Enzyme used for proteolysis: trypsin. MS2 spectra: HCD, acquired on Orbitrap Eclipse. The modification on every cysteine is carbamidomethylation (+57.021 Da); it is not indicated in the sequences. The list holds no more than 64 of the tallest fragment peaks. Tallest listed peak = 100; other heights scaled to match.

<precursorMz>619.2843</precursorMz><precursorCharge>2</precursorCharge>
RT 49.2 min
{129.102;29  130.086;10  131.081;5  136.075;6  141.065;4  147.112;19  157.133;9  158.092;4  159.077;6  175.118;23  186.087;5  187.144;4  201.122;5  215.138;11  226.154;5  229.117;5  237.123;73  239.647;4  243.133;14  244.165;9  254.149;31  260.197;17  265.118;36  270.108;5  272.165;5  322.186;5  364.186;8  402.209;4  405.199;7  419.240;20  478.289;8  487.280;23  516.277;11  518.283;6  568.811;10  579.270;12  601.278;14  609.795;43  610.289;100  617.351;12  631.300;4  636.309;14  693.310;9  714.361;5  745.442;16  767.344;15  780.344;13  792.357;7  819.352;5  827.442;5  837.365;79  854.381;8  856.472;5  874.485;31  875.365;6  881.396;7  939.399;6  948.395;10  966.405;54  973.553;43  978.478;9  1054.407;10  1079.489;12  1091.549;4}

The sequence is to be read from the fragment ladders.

Charge 2+ and m/z 619.2843 put the neutral mass of the precursor at 1236.554 Da.

From a start of water plus a proton (19.018), the y ions read from the C-terminal end:
y1 175.118: +156.100 = R
y2 322.186: +147.068 = F
y3 419.240: +97.054 = P
y4 579.270: +160.030 = C(+57.02)
y5 693.310: +114.040 = N
y6 780.344: +87.034 = S
y7 837.365: +57.021 = G
y8 966.405: +129.040 = E
y9 1079.489: +113.084 = L/I
Difference between MH+ and the last y ion: 158.07 = maybe A + S, or G + T; order not shown

That gives <gap 158.07>LEGSNCPFR; these steps do not settle the rest. L stands for leucine or isoleucine, which have the same mass.

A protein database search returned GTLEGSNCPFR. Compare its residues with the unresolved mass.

Gap 158.07 -> GT (158.069)
Its calculated mass is 1236.556 Da, and the precursor gives 1236.554.

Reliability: 99%
Peak assignments: 837.365 (y7) | 966.405 (y8) | 254.149 (b3-H2O) | 175.118 (y1) | 419.240 (y3) | 243.133 (internal-LE) | 780.344 (y6) | 579.270 (y4) | 1079.489 (y9) | 215.138 (internal-TL) | 948.395 (y8-H2O) | 693.310 (y5) | 244.165 (a3) | 159.077 (b2) | 131.081 (a2) | 322.186 (y2) | 819.352 (y7-H2O) | 141.065 (b2-H2O) | 187.144 (internal-TL-CO) | 158.092 (y1-NH3) | 402.209 (y3-NH3)
Looks chimeric with: TYVEKVEELK (2+), giving 147.112 (y1) | 260.197 (y2) | 265.118 (b2) | 364.186 (b3) | 518.283 (y4) | 617.351 (y5) | 745.442 (y6) | 874.485 (y7) | 973.553 (y8) | 978.478 (b8)